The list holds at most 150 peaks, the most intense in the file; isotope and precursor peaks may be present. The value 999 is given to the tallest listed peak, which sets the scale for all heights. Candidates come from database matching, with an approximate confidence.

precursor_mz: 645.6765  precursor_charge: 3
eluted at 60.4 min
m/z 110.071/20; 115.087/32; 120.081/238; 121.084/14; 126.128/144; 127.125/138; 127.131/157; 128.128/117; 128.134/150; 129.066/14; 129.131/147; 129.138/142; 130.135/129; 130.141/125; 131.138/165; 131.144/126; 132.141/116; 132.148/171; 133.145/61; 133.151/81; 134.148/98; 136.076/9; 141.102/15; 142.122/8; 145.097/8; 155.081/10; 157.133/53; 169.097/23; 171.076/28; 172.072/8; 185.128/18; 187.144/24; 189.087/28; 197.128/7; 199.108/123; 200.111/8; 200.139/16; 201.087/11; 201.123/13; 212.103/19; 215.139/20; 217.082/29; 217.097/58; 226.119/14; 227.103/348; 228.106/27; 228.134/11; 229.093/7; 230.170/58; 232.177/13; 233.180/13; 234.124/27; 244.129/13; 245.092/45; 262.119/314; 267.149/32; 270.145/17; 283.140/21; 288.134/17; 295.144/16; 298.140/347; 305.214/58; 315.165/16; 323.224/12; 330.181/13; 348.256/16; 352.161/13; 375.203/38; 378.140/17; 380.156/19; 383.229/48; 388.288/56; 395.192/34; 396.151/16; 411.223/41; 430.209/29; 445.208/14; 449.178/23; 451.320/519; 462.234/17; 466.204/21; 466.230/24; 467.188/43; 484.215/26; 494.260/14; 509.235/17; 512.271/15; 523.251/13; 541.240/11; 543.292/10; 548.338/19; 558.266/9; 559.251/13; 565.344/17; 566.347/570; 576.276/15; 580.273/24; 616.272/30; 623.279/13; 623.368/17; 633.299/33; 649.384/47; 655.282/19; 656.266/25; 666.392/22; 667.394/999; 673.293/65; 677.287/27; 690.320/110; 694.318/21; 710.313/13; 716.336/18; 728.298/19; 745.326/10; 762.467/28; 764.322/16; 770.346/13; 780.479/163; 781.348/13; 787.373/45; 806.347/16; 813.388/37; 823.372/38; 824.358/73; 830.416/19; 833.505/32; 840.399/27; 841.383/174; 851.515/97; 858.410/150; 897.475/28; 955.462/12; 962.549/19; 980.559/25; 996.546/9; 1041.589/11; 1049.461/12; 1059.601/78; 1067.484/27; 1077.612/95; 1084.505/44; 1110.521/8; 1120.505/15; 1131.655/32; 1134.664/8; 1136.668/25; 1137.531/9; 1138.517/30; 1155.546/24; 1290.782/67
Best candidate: FNISNGGPAPEAITDK[TMTpro] (0.99)
PTMs: a TMTpro tag on K16 | Elemental formula: C79[13C]7H136N20[15N]2O28 | Matched intensity: 84% | Bond coverage: 14 of 15 | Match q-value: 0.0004 | Taxon: Rattus norvegicus
Fragment ions: 120.081 -> Imm-F | 121.084 -> Imm-F+i | 126.128 -> reporter | 127.125 -> reporter | 127.131 -> reporter | 128.128 -> reporter | 128.134 -> reporter | 129.131 -> reporter | 129.138 -> reporter | 130.135 -> reporter | 130.141 -> reporter | 131.138 -> reporter | 131.144 -> reporter | 132.141 -> reporter | 132.148 -> reporter | 133.145 -> reporter | 133.151 -> reporter | 134.148 -> reporter | 141.102 -> internal PA-CO | 155.081 -> internal GP | 157.133 -> internal AI-CO | 169.097 -> internal PA | 172.072 -> internal NG | 185.128 -> internal AI | 187.144 -> internal IT-CO | 189.087 -> internal TD-CO | 197.128 -> internal IT-H2O | 199.108 -> internal PE-CO | 200.111 -> internal PE-CO+i | 200.139 -> internal NI-CO | 201.087 -> internal EA | 201.123 -> internal IS | 212.103 -> internal GGP | 215.139 -> internal IT | 217.082 -> internal TD | 226.119 -> internal GPA | 227.103 -> internal PE | 228.106 -> internal PE+i | 228.134 -> internal NI | 229.093 -> internal NGG | 234.124 -> a2 | 245.092 -> b2-NH3 | 262.119 -> b2 | 283.140 -> internal GGPA | 298.140 -> internal APE | 305.214 -> tag ion | 315.165 -> internal NIS | 375.203 -> b3 | 395.192 -> internal PAPE | 411.223 -> internal PEAI | 445.208 -> b4-NH3 | 451.320 -> y1 | 462.234 -> b4 | 466.230 -> internal PAPEA | 512.271 -> internal PEAIT | 548.338 -> y2-H2O | 558.266 -> b5-H2O | 559.251 -> b5-NH3 | 566.347 -> y2 | 576.276 -> b5 | 616.272 -> b6-NH3 | 633.299 -> b6 | 649.384 -> y3-H2O | 667.394 -> y3 | 673.293 -> b7-NH3 | 690.320 -> b7 | 762.467 -> y4-H2O | 770.346 -> b8-NH3 | 780.479 -> y4 | 787.373 -> b8 | 830.416 -> a9 | 833.505 -> y5-H2O | 840.399 -> b9-H2O | 841.383 -> b9-NH3 | 851.515 -> y5 | 858.410 -> b9 | 955.462 -> b10 | 962.549 -> y6-H2O | 980.559 -> y6 | 1059.601 -> y7-H2O | 1067.484 -> b11-NH3 | 1077.612 -> y7 | 1084.505 -> b11 | 1137.531 -> b12-H2O | 1138.517 -> b12-NH3 | 1155.546 -> b12

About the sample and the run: Species: Rattus norvegicus. Enzymatic digestion was performed using trypsin. Tandem mass spectra were obtained on Q Exactive HF.